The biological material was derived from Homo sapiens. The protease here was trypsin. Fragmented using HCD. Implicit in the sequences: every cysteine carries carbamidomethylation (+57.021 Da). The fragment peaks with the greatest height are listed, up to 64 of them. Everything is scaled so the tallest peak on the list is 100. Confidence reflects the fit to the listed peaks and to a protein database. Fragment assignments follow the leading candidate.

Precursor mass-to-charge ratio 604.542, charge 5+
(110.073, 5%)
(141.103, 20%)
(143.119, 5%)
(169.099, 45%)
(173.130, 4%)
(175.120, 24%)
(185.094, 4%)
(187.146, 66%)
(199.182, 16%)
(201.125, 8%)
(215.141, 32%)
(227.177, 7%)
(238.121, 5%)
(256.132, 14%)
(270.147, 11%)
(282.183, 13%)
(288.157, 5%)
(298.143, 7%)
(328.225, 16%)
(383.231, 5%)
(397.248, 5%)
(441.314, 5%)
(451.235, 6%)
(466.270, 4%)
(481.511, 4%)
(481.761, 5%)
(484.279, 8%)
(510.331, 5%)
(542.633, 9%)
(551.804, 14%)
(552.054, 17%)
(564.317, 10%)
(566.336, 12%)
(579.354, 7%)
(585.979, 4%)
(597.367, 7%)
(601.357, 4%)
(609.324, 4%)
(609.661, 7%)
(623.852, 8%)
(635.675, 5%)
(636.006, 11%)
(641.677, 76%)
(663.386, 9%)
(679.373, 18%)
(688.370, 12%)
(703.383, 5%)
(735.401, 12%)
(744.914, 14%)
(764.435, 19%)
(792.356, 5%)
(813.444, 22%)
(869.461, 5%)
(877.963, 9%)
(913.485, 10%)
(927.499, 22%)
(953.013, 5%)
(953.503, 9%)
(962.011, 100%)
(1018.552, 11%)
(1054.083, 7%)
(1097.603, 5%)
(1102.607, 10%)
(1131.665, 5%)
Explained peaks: 175.120 is y1, 1131.665 is y8, 566.336 is y8^2, 623.852 is y9^2, 688.370 is y10^2, 744.914 is y11^2, 813.444 is y12^2, 542.633 is y12^3, 877.963 is y13^2, 913.485 is y14^2, 609.324 is y14^3, 962.011 is y15^2, 641.677 is y15^3, 1018.552 is y16^2, 679.373 is y16^3, 1054.083 is y17^2, 1102.607 is y18^2, 735.401 is y18^3, 215.141 is b2, 328.225 is b3, 441.314 is b4, 869.461 is y13-17^2, 953.013 is y15-18^2, 953.503 is y15-17^2, 510.331 is b5-18, 597.367 is b6-18, 187.146 is a2, 141.103 is internal PA-28, 169.099 is internal PA, 173.130 is internal IS-28, 185.094 is internal SP, 199.182 is internal LL-28, 201.125 is internal IS, 227.177 is internal LL, 238.121 is internal SPA-18, 256.132 is internal SPA, 270.147 is internal ISS-18, 282.183 is internal PAL, 288.157 is internal ISS, 298.143 is internal PAE, 451.235 is internal AEHL, 110.073 is imm(H), 609.661 is y14^3 isotope
Suggested sequence: TLLISSLSPALPAEHLEDRLFHQFKR 99%
Modified residues: none; Chemical formula: C138H220N38O38; Calculated monoisotopic mass: 3017.6451 Da; From protein: Putative RNA-binding protein 15B (RBM15B, Q8NDT2); Organism: Homo sapiens; Observed mass: 3017.674 Da; Order not shown by the fragments: T1-L2, S5-S8, R19-K25